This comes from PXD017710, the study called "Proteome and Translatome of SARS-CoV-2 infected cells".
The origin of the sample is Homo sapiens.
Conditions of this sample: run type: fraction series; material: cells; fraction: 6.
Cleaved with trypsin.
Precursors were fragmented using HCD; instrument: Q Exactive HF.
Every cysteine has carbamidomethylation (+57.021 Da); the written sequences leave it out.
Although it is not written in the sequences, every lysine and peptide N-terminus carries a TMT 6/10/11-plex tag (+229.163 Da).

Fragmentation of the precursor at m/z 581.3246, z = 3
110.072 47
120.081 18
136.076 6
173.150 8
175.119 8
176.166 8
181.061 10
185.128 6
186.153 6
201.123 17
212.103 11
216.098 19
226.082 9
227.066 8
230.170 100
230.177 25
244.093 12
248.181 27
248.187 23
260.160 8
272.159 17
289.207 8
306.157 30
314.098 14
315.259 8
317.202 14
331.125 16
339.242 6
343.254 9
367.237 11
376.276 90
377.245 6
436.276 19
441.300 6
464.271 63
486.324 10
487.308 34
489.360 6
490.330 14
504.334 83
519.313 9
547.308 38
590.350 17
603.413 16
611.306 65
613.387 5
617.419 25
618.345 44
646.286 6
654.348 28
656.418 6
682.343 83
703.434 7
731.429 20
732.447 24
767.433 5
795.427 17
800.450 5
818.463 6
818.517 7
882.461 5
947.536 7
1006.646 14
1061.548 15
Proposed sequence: SFM[Oxidation]ALSQDIQK
ID confidence: 99%
Mods: oxidation on M3 | Elemental formula: C71[13C]8H130N16[15N]2O23S | Calculated monoisotopic mass: 1740.9486 Da | Intensity explained: 69% | Cleavages seen: 10 of 10 | Organism: Homo sapiens | Observed mass: 1740.952 Da | Order taken from the database: none
Peak annotations: 120.08 immonium F | 185.13 internal-AL | 201.12 internal-LS | 216.10 internal-SQ | 230.17 cleaved tag | 244.09 internal-QD | 272.16 internal-ALS | 289.21 a1 | 317.20 b1 | 331.13 internal-SQD | 376.28 y1 | 436.28 a2 | 464.27 b2 | 486.32 y2-H2O | 487.31 y2-NH3 | 504.33 y2 | 547.31 b3-CH4SO | 611.31 b3 | 617.42 y3 | 618.35 b4-CH4SO | 654.35 a4 | 682.34 b4 | 731.43 b5-CH4SO | 732.45 y4 | 767.43 a5 | 795.43 b5 | 818.46 b6-CH4SO | 882.46 b6 | 947.54 y6 | 1061.55 b8-CH4SO